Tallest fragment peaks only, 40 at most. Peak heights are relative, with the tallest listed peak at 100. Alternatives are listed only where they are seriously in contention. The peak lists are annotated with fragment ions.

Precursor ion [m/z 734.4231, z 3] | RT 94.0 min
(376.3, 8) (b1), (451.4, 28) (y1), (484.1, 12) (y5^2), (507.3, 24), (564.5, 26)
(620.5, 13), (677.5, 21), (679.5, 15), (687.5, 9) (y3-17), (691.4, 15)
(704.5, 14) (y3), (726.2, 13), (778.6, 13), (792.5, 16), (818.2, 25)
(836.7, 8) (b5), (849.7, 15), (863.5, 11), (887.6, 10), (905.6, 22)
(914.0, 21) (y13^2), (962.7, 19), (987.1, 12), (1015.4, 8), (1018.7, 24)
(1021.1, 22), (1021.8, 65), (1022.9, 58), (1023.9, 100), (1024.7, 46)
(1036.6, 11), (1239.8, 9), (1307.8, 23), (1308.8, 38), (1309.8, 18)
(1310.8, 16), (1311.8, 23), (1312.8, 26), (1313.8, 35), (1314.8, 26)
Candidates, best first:
1) [TMTpro]-AFVDVVNGEYVPRK[TMTpro]: 0.90
Modifications: a TMTpro tag on the N-terminus and a TMTpro tag on K14
Molecular formula: C89[13C]14H163N21[15N]4O27
Theoretical neutral mass: 2200.2501 Da
Error: -1.2 ppm
Backbone bonds with an ion: 5 of 13
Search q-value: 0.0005
Protein's organism: Homo sapiens
Measured neutral mass: 2200.247 Da

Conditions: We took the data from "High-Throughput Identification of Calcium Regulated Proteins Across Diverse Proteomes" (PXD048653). Sample species: Homo sapiens. Conditions of this sample: strain: HEK293T; material: cell lysate, soluble fraction after heating; treatment: thermal gradient 42-62 °C (PISA); fraction: 2. Digest: trypsin. Recorded with CID fragmentation (instrument: Orbitrap Eclipse). The fragment scans are low resolution (about ±0.5 m/z).